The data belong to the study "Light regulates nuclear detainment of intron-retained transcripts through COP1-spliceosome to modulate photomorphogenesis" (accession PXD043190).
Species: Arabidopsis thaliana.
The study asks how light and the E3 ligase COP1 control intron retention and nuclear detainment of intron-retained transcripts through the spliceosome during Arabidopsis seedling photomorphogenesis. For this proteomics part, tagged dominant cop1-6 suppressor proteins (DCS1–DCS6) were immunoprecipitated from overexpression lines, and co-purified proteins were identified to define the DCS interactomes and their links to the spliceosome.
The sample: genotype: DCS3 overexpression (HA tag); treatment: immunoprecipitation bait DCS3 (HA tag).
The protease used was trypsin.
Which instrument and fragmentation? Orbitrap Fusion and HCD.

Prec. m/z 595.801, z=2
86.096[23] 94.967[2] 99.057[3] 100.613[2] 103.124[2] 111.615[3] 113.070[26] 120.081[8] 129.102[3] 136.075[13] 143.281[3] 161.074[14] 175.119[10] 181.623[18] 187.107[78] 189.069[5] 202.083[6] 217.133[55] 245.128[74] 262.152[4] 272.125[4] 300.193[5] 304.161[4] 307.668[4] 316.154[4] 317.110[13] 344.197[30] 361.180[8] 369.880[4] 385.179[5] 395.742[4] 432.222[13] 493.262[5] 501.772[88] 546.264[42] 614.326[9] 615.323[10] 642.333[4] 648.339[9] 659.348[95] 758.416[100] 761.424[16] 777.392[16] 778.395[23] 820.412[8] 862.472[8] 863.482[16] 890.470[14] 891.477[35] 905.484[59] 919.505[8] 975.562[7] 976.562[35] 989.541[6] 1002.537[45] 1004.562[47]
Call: GMPFVLNAGER 0.99
Mods: none; Monoisotopic mass: 1189.5914 Da; Explained intensity: 59%; Bonds covered: 9 of 10; Precursor neutral mass: 1189.587 Da
Ion assignments: 86.096 is immonium L/I | 120.081 is immonium F | 161.074 is a2 | 175.119 is y1 | 189.069 is b2 | 217.133 is internal PF-CO | 245.128 is internal PF | 304.161 is y2 | 344.197 is internal PFV | 361.180 is y3 | 432.222 is y4 | 493.262 is y9-NH3^2 | 501.772 is y9^2 | 546.264 is y5 | 659.348 is y6 | 758.416 is y7 | 905.484 is y8 | 1002.537 is y9